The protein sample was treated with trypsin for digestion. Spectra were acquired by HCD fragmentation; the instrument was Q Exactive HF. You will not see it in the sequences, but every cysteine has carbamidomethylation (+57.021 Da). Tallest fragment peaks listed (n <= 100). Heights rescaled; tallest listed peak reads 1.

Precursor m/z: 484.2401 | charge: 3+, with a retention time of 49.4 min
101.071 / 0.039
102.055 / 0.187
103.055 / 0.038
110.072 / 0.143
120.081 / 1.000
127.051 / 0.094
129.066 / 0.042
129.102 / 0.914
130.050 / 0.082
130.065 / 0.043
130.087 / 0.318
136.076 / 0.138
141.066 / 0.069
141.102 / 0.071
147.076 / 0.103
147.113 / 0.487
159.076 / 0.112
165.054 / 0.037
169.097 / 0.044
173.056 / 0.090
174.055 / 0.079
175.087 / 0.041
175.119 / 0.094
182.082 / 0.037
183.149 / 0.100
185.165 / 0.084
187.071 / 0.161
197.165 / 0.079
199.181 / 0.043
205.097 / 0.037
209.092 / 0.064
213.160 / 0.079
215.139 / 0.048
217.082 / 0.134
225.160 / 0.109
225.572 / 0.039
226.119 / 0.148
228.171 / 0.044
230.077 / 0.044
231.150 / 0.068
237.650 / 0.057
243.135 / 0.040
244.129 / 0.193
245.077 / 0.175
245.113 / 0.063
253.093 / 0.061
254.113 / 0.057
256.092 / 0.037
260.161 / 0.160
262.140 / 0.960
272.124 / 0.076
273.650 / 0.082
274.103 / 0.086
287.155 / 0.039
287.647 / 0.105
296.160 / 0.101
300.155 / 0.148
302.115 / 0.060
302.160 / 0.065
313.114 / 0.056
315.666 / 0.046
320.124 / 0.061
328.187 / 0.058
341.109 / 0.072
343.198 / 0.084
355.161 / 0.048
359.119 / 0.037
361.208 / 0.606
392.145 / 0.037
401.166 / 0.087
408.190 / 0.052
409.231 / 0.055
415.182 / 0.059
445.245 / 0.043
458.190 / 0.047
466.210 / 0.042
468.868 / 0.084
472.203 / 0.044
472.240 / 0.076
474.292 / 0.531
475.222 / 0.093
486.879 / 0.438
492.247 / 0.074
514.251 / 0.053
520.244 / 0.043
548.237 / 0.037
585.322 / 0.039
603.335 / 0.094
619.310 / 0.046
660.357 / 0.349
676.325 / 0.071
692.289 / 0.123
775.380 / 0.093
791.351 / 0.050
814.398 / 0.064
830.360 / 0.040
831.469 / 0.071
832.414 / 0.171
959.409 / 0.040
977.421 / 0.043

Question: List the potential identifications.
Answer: VKDEFGDGELVDK
Assignment confidence: 99%
Not ruled out: nothing close

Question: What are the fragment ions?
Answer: {"y1": 147.113, "y2": 262.140, "y3": 361.208, "y4": 474.292, "y4++": 237.650, "y5": 603.335, "y6": 660.357, "y7": 775.380, "b2": 228.171, "b3": 343.198, "b4": 472.240, "b5": 619.310, "b6": 676.325, "b7": 791.351, "b9": 977.421, "y1-H2O": 129.102, "y1-NH3": 130.087, "y2-H2O": 244.129, "y2-NH3": 245.113, "y5-H2O": 585.322, "y8-H2O": 814.398, "y8-NH3++": 408.190, "b8-H2O": 830.360, "b9-H2O": 959.409, "internal-GE-CO": 159.076, "internal-GD": 173.056, "internal-LV-CO": 185.165, "internal-GE": 187.071, "internal-FG": 205.097, "internal-LV": 213.160, "internal-EL-CO": 215.139, "internal-DE-CO": 217.082, "internal-GDG": 230.077, "internal-EL": 243.135, "internal-DE": 245.077, "internal-GEL": 300.155, "internal-FGD": 320.124, "internal-LVD": 328.187, "internal-GDGE": 359.119, "internal-DEF": 392.145, "internal-DGEL": 415.182, "internal-KDEF": 520.244, "imm(E)": 102.055, "imm(F)": 120.081}

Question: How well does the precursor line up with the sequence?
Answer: -0.2 ppm, based on a calculated m/z of 484.2402.

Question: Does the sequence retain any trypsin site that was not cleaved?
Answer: Uncut after K2; total 1.